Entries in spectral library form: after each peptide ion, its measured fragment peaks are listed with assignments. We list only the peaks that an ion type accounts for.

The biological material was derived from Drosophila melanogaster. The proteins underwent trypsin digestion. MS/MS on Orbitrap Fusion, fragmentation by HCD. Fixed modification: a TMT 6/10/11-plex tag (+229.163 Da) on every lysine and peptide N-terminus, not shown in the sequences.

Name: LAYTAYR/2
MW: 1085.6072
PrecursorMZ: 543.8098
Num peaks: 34
136.076 68 immonium Y
157.108 3 y1-H2O
158.092 26 y1-NH3
175.119 95 y1
207.112 13 int(AY-CO)
230.170 100 whole tag
235.107 9 int(AY)
315.259 29 a1
318.144 9 int(AYT-H2O)
321.155 38 y2-NH3
336.155 11 int(AYT)
338.182 8 y2
343.254 40 b1
386.296 7 a2
392.192 11 y3-NH3
407.192 5 int(AYTA)
409.218 8 y3
414.291 51 b2
493.240 7 y4-NH3
510.266 11 y4
534.805 8 p-H2O++
549.359 9 a3
577.354 52 b3
650.407 10 a4
656.303 4 y5-NH3
660.391 28 b4-H2O
673.330 19 y5
678.401 79 b4
721.444 15 a5
731.428 18 b5-H2O
744.367 56 y6
749.438 70 b5
884.507 8 a6
912.502 8 b6
Assignment confidence: 99%

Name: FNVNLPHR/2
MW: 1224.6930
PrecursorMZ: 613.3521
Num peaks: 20
158.092 9 y1-NH3
175.119 62 y1
230.170 100 whole tag
295.151 11 y2-NH3
349.243 14 a1
377.238 16 b1
392.203 37 y3-NH3
409.229 24 y3
491.280 26 b2
522.314 7 y4
562.357 5 a3
590.348 25 b3
604.839 20 p-NH3++
636.356 8 y5
676.397 7 a4
704.391 85 b4
735.424 9 y6
789.481 20 a5
817.475 53 b5
849.467 23 y7
Assignment confidence: 99%

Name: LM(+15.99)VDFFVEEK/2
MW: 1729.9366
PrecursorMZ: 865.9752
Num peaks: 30
120.081 7 immonium F
230.170 87 whole tag
315.258 28 a1
343.253 30 b1
376.274 33 y1
426.290 15 b2-CH4SO
487.307 2 y2-H2O
490.288 6 b2
505.317 19 y2
525.358 7 b3-CH4SO
561.362 3 a3
616.348 3 y3-H2O
634.359 20 y3
640.385 36 b4-CH4SO
704.383 9 b4
733.428 14 y4
787.453 14 b5-CH4SO
833.974 100 p-CH4SO++
851.451 3 b5
880.496 12 y5
934.522 16 b6-CH4SO
998.518 4 b6
1027.563 24 y6
1033.589 11 b7-CH4SO
1097.588 2 b7
1142.590 12 y7
1162.631 10 b8-CH4SO
1241.657 7 y8
1291.673 6 b9-CH4SO
1324.694 15 y9-CH4SO
Assignment confidence: 99%

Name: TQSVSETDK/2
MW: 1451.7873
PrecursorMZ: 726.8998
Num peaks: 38
230.170 100 whole tag
303.223 15 a1
331.218 31 b1
359.249 2 y1-NH3
376.276 89 y1
431.282 8 a2
441.266 4 b2-H2O
459.277 26 b2
474.275 1 y2-NH3
491.303 12 y2
518.314 11 a3
528.298 5 b3-H2O
546.309 35 b3
592.351 21 y3
617.383 14 a4
627.367 5 b4-H2O
645.378 23 b4
703.383 2 y4-H2O
704.415 2 a5
714.399 2 b5-H2O
717.897 15 p-H2O++
721.394 9 y4
732.409 12 b5
790.415 2 y5-H2O
808.426 28 y5
833.458 5 a6
843.442 3 b6-H2O
861.453 13 b6
907.495 8 y6
934.506 1 a7
962.501 5 b7
976.517 1 y7-H2O
994.527 13 y7
1059.518 2 b8-H2O
1077.527 23 b8
1104.576 1 y8-H2O
1105.561 3 y8-NH3
1122.586 6 y8
Assignment confidence: 99%

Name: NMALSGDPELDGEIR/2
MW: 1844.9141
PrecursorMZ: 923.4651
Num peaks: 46
158.092 3 y1-NH3
175.118 16 y1
187.071 1 int(GE)
199.107 2 int(PE-CO)
227.102 6 int(PE)
230.169 24 whole tag
271.175 6 y2-NH3
288.202 28 y2
302.097 2 int(DGE)
316.217 7 a1
340.185 3 int(PEL)
344.212 27 b1
415.181 2 int(ELDG)
447.257 12 a2
455.212 6 int(DPEL)
457.239 2 b2-H2O
474.265 58 y4
475.252 22 b2
518.294 6 a3
529.262 2 b3-NH3
546.289 31 b3
572.266 2 y5-NH3
589.292 3 y5
631.378 4 a4
641.276 5 int(PELDGE)
659.373 18 b4
702.376 10 y6
718.410 2 a5
746.404 7 b5
785.416 1 b6-H2O
803.426 4 b6
900.442 2 b7-H2O
901.426 4 b7-NH3
910.461 3 y8-H2O
911.444 4 y8-NH3
914.951 3 p-NH3++
918.453 48 b7
928.471 100 y8
1100.518 2 y10
1116.552 1 a9
1144.547 4 b9
1187.549 5 y11
1300.632 3 y12
1371.669 3 y13
1372.663 4 b11
1502.712 2 y14
Assignment confidence: 99%